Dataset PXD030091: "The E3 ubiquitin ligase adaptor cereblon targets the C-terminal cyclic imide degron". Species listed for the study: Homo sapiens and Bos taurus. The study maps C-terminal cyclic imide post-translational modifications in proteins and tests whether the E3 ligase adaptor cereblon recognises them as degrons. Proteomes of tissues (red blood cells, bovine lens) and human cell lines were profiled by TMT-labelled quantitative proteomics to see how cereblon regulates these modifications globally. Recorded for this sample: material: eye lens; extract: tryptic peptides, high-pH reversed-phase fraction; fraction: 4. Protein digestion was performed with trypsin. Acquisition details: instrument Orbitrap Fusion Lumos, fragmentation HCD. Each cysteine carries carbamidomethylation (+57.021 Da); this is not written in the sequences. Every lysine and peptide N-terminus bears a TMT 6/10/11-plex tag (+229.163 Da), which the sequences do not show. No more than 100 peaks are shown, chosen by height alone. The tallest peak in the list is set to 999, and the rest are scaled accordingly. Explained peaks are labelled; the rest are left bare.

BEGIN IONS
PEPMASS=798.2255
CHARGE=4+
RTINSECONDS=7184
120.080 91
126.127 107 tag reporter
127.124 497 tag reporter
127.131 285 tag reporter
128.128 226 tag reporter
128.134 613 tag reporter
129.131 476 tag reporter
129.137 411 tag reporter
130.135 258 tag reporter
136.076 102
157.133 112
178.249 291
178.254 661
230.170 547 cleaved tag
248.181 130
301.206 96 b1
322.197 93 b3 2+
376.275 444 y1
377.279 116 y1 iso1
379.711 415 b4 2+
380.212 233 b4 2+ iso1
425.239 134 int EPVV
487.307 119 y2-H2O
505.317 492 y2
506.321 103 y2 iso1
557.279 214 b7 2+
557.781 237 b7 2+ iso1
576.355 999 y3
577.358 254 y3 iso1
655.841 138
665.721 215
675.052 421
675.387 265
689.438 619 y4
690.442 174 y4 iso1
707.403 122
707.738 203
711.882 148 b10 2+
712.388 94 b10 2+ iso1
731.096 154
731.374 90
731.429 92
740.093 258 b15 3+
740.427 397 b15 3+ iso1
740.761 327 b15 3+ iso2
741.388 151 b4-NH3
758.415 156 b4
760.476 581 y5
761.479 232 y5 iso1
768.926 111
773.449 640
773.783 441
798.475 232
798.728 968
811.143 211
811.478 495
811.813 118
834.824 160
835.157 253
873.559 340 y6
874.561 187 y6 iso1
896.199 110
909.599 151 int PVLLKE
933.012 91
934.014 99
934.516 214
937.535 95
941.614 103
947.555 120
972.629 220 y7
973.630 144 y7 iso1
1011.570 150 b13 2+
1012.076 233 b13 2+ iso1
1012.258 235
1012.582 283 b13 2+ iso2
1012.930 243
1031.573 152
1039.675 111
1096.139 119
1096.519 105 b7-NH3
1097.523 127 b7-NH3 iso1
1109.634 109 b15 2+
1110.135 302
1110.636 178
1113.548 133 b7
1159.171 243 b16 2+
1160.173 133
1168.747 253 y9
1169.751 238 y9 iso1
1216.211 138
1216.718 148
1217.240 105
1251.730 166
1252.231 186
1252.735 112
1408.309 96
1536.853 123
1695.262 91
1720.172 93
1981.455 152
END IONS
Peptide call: AWRDPEEPVLLKEPVVLALAEK
Assignment confidence: 99%
Share of listed intensity explained: 56%; Cleavages seen: 13 of 21; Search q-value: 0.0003; Stretches of unproven order: W2-R3, P5-E7, P8-L10, L11-E13, P14-V15